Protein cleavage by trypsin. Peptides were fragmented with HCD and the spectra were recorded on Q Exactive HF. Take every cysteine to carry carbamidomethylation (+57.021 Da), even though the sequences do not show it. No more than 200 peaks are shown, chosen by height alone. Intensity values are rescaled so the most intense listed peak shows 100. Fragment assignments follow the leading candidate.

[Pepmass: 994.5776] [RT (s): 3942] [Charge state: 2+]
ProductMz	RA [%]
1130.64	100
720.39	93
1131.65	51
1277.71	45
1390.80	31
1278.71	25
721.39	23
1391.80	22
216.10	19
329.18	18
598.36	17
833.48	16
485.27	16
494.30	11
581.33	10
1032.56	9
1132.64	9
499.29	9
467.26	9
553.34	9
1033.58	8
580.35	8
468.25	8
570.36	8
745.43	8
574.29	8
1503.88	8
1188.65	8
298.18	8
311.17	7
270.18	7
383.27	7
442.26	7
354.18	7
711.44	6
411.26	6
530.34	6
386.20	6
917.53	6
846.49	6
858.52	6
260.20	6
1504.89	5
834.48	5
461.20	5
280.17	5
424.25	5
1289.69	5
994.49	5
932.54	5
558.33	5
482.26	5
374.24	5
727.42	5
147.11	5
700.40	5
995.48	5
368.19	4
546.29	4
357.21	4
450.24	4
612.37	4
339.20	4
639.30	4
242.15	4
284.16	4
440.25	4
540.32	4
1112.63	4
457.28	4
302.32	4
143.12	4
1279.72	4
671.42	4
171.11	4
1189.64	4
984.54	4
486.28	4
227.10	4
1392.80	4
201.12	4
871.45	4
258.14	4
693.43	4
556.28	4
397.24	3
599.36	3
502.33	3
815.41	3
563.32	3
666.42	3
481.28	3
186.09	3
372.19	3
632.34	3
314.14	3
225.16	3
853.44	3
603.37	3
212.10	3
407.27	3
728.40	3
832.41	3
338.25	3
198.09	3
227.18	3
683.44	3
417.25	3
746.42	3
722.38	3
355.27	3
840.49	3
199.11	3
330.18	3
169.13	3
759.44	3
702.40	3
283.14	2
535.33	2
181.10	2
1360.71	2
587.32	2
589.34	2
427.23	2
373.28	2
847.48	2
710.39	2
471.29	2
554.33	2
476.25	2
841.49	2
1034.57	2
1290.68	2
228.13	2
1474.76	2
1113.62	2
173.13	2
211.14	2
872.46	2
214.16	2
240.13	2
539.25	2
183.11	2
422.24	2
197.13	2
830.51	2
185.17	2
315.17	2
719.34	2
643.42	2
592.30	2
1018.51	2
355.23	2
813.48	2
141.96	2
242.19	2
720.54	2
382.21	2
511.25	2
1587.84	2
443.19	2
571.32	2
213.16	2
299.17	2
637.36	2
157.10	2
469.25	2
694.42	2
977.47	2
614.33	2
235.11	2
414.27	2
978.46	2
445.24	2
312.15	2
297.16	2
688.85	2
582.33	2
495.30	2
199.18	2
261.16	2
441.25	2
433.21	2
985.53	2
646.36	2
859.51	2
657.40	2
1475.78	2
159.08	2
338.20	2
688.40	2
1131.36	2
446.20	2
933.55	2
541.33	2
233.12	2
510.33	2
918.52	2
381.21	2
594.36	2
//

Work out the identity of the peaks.
y1 = 147.11; y2 = 260.20; y3 = 407.27; y4 = 494.30; y6 = 720.39; y7 = 833.48; y8 = 932.54; y9 = 1033.58; y10 = 1130.64; y11 = 1277.71; y12 = 1390.80; y13 = 1503.88; b2 = 157.10; b3 = 270.18; b4 = 357.21; b5 = 485.27; b6 = 598.36; b7 = 711.44; b8 = 858.52; y10-H2O = 1112.63; b4-H2O = 339.20; b5-H2O = 467.26; b5-NH3 = 468.25; b6-H2O = 580.35; b6-NH3 = 581.33; b7-H2O = 693.43; b7-NH3 = 694.42; b8-H2O = 840.49; a3 = 242.19; a5 = 457.28; a6 = 570.36; a7 = 683.44; a8 = 830.51; GI-CO internal = 143.12; GI internal = 171.11; IS-CO internal = 173.13; PT-H2O internal = 181.10; IS-H2O internal = 183.11; VI-CO internal = 185.17; SQ-H2O internal = 198.09; PT internal = 199.11; IL-CO internal = 199.18; IS internal = 201.12; IP internal = 211.14; VI internal = 213.16; QI-CO internal = 214.16; SQ internal = 216.10; PE internal = 227.10; IL internal = 227.18; SF internal = 235.11; QI internal = 242.15; LF internal = 261.16; PTV-H2O internal = 280.17; PTV internal = 298.18; ISQ-H2O internal = 311.17; PES internal = 314.14; ISQ internal = 329.18; QIL internal = 355.23; GISQ internal = 386.20; PTVI internal = 411.26; ISQI internal = 442.26; FPTV internal = 445.24; PESF internal = 461.20; PESFL internal = 574.29; PTVIPE internal = 637.36; ISQ internal 13C = 330.18; b5-NH3 13C = 469.25; b5 13C = 486.28; y4 13C = 495.30; b6 13C = 599.36; y6 13C = 721.39; y7 13C = 834.48; b8-H2O 13C = 841.49; y8 13C = 933.55; y9 13C = 1034.57; y10 13C = 1131.65; y10 13C2 = 1132.64; y11 13C = 1278.71; y11 13C2 = 1279.72; y12 13C = 1391.80; y12 13C2 = 1392.80; y13 13C = 1504.89

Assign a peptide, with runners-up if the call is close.
VGISQILFPTVIPESFLK
How sure: 99%
Likely also present: QGSSPVYLYAQTVINATGVDAGSVTELLK, charge 3, m/z 994.52; its peaks: b2 = 186.09; y3 = 373.28; y4 = 502.33; b6 = 556.28; y5 = 603.37; b7 = 719.34; y8 = 846.49; y9 = 917.53; b9 = 995.48; y10 = 1032.56; y12 = 1188.65; y13 = 1289.69